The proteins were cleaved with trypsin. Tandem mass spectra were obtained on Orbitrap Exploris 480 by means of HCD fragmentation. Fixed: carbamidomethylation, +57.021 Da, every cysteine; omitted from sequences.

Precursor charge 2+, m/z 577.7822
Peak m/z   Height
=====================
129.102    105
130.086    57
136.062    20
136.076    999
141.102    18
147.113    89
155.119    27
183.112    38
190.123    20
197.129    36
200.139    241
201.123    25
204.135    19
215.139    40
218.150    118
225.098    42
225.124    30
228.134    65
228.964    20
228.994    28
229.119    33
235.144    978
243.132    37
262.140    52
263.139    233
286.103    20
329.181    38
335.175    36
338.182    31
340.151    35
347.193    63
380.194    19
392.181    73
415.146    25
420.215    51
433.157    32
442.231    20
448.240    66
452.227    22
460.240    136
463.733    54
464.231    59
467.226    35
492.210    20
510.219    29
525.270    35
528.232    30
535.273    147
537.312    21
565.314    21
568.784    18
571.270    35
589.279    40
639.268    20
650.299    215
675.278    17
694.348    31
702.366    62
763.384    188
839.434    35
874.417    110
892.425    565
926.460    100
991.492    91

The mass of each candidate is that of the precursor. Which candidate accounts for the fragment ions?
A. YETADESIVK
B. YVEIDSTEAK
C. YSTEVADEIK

Choice B (YVEIDSTEAK). Count the b and y ions that match: 2 for A, 11 for B and 2 for C.

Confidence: secure, 99%
Marked peaks: 136.076 [imm Y], 235.144 [a2], 892.425 [y8], 200.139 [y2-H2O], 263.139 [b2], 650.299 [y6], 763.384 [y7], 535.273 [y5], 218.150 [y2], 874.417 [y8-H2O], 129.102 [y1-H2O], 991.492 [y9], 147.113 [y1], 392.181 [b3], 448.240 [y4], 347.193 [y3], 130.086 [y1-NH3], 215.139 [internal EI-CO], 329.181 [y3-H2O], 243.132 [internal EI], 229.119 [internal VE], 433.157 [internal DSTE], 225.124 [internal EI-H2O], 201.123 [y2-NH3]